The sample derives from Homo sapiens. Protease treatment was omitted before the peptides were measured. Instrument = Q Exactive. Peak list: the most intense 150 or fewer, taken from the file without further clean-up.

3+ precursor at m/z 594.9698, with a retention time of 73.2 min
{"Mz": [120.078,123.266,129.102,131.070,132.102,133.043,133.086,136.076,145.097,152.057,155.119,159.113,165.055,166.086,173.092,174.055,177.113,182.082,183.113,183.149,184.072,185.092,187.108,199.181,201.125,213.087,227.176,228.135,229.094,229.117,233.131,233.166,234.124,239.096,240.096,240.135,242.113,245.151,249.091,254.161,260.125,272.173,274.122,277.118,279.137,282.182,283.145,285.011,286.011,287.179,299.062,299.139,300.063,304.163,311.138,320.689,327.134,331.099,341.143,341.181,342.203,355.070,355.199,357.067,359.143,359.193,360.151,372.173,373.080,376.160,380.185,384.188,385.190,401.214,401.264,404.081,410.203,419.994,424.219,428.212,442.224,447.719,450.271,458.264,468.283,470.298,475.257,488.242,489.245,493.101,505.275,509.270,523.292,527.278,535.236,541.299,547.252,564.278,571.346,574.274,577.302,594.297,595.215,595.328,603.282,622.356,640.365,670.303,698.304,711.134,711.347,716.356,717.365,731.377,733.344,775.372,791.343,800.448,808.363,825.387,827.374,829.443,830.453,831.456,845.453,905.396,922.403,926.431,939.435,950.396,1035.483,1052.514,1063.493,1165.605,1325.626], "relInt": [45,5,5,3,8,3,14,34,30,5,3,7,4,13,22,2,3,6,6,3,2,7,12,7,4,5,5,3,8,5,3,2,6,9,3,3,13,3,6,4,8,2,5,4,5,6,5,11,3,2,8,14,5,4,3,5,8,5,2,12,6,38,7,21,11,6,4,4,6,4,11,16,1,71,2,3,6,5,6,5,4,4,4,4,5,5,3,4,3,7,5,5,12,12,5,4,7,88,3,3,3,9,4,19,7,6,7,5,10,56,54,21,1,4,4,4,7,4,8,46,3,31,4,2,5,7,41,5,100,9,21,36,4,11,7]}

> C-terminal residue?
It is glutamate (E).

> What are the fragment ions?
y2 304.163 | y3 401.214 | y4 564.278 | y5 711.347 | y6 825.387 | y7 939.435 | y8 1052.514 | y9 1165.605 | b8 731.377 | y3-NH3 384.188 | y4-NH3 547.252 | y6-NH3 808.363 | y7-NH3 922.403 | y8-NH3 1035.483 | b4-H2O 299.139 | int TA-CO 145.097 | int SV-CO 159.113 | int TA 173.092 | int SV 187.108 | int LL-CO 199.181 | int LL 227.176 | int LN 228.135 | int NN 229.094 | int TAS-H2O 242.113 | int PR 254.161 | int TAS 260.125 | int FY-CO 283.145 | int FY 311.138 | int TASV 359.193 | int NNF 376.160 | int LNNF 489.245 | imm(F) 120.078 | imm(Y) 136.076 | y3-NH3 iso1 385.190

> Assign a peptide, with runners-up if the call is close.
GTASVVCLLNNFYPRE [99%]

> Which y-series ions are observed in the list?
y2, y3, y4, y5, y6, y7, y8 and y9.

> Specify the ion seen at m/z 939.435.
Peak m/z 939.435 -> y7: the last 7 residues (NNFYPRE), charge 1+.